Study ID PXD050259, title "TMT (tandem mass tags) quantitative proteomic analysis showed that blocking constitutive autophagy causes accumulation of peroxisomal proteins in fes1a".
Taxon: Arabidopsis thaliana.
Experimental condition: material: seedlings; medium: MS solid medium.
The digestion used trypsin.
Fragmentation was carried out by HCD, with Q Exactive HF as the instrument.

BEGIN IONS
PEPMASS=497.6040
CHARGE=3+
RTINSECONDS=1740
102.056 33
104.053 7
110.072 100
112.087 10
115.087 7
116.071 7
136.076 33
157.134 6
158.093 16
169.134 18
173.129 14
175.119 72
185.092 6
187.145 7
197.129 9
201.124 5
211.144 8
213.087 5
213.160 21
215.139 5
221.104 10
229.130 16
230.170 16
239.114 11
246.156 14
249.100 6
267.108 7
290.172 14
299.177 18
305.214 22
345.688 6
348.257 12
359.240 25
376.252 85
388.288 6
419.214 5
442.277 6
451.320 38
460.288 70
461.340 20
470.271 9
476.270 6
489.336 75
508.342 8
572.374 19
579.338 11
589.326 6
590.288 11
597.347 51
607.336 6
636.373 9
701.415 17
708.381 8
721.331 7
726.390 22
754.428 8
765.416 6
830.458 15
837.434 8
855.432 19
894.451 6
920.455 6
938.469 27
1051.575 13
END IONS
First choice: [TMTpro]-AIM[Oxidation]EEHTLAR - secure
PTMs: a TMTpro tag on the N-terminus and oxidation on M3
Theoretical neutral mass: 1489.7884 Da
Error: +1.2 ppm
Share of listed intensity explained: 76%
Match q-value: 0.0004
Observed mass: 1489.790 Da
Annotation: 175.119: y1+; 246.156: y2+; 359.240: y3+; 460.288: y4+; 597.347: y5+; 299.177: y5++; 726.390: y6+; 855.432: y7+; 376.252: b1+; 489.336: b2+; 636.373: b3+; 765.416: b4+; 894.451: b5+; 158.093: y1-NH3+; 229.130: y2-NH3+; 442.277: y4-H2O+; 579.338: y5-H2O+; 290.172: y5-H2O++; 708.381: y6-H2O+; 419.214: y7-H2O++; 938.469: y8-CH4SO+; 572.374: b3-CH4SO+; 701.415: b4-CH4SO+; 830.458: b5-CH4SO+; 348.257: a1+; 461.340: a2+; 476.270: p-CH4SO+++; 187.145: int TL-CO; 197.129: int TL-H2O; 215.139: int TL; 221.104: int HT-H2O; 239.114: int HT; 249.100: int EH-H2O; 267.108: int EH; 102.056: imm(E); 104.053: imm(M); 110.072: imm(H); 112.087: imm(R-NH3); 305.214: tag ion